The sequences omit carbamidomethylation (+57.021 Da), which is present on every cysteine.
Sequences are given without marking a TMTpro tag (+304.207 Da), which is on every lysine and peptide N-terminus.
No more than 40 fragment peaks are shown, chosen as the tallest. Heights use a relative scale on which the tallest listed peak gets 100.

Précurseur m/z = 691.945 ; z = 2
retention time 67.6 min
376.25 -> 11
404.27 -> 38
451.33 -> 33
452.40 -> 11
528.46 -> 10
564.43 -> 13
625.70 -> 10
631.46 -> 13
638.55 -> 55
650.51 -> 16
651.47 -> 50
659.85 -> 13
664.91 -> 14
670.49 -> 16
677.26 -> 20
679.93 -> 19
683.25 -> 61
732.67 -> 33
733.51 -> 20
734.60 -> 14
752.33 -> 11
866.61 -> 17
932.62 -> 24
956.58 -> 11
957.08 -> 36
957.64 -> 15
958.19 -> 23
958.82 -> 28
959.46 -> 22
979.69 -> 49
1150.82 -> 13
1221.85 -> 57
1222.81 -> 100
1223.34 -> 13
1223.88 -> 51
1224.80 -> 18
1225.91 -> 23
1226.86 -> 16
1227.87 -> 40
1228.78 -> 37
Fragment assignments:
a1 376.25
b1 404.27
y1 451.33
y1 isotope 452.40
y2 564.43
b3 631.46
y3 651.47
precursor-H2O²⁺ 683.25
y5 866.61
b6 932.62
y6 979.69
Matches:
1) VLNTSLK (firm, 99%)
PTMs: only the fixed ones; Molecular formula: C50[13C]14H113N11[15N]4O17; Bond coverage: 6 of 6; Protein match: Gamma-interferon-inducible protein 16 (IFI16, Q16666); Location: 244-250; Measured neutral mass: 1381.875 Da; Order not fixed by the main ion series: none

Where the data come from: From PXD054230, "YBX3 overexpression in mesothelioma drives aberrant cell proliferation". Sample organism: Homo sapiens. Sample details: material: cultured cells; extract: OOPS interface (RNA-bound proteins); mixed conditions: mesothelioma patient-derived cell lines 7T, 8T, 13T and healthy primary control cells. Digest: trypsin. Instrument: Orbitrap Fusion Lumos; fragmentation: CID. Fragment m/z values are accurate only to about 0.5.